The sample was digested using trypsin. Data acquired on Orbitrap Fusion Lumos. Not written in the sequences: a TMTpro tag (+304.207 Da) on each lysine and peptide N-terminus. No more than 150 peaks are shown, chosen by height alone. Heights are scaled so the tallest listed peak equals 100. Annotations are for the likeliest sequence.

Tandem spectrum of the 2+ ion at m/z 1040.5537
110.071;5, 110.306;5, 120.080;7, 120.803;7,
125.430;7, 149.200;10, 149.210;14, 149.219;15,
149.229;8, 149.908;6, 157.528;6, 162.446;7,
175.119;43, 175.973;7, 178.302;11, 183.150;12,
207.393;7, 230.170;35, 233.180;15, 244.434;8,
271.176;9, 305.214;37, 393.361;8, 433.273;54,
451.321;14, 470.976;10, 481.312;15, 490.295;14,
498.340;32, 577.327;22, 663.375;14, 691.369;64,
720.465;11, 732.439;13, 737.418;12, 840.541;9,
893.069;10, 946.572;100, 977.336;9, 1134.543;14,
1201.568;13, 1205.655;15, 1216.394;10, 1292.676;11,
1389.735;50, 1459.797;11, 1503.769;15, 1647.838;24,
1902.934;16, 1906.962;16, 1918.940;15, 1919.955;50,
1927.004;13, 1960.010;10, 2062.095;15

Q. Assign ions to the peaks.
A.
175.12,y1+
498.34,y4+
732.44,y6+
946.57,y8+
1205.66,y11+
1292.68,y12+
1389.74,y13+
1503.77,y14+
1647.84,y16+
433.27,b1+
490.30,b2+
577.33,b3+
691.37,b4+
1134.54,b9+
271.18,y2-NH3+
481.31,y4-NH3+
663.38,a4+
120.08,immonium F
305.21,tag ion

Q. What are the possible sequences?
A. QGSNPSGSDTLSFPLLR
ID confidence: 0.99

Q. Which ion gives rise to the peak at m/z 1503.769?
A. What appears at m/z 1503.769 is y14+, namely the last 14 residues (NPSGSDTLSFPLLR), charge 1+.

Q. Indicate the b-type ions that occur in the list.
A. b1, b2, b3, b4 and b9.